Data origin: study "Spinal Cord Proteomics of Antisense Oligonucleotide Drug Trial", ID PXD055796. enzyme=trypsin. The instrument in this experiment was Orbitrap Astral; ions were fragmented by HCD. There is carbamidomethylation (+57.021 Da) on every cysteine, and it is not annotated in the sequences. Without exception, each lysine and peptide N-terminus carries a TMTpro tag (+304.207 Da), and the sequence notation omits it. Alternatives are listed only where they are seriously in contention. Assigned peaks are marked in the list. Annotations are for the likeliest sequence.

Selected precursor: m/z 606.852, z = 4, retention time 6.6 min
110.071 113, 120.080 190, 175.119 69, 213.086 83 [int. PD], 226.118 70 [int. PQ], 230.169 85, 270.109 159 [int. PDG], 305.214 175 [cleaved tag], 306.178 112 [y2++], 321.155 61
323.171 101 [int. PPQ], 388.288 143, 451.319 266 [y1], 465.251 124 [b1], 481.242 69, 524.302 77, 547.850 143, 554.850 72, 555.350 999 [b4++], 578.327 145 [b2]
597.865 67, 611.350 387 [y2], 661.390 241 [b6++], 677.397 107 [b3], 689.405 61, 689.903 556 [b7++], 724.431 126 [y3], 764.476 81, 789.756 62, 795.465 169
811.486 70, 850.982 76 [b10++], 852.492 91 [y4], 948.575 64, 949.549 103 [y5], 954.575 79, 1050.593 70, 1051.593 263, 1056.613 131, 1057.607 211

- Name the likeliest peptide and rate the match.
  {"CIVKPDGPPQLCK": "99%"}

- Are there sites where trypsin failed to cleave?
  No missed sites.

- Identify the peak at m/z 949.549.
  You are looking at y5 at m/z 949.549, which corresponds to the last 5 residues (PQLCK), charge 1+.

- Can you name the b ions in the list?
  b1, b2, b3, b4, b6, b7 and b10.

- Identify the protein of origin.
  Disco-interacting protein 2 homolog B (DIP2B, Q9P265), residues 733 to 745.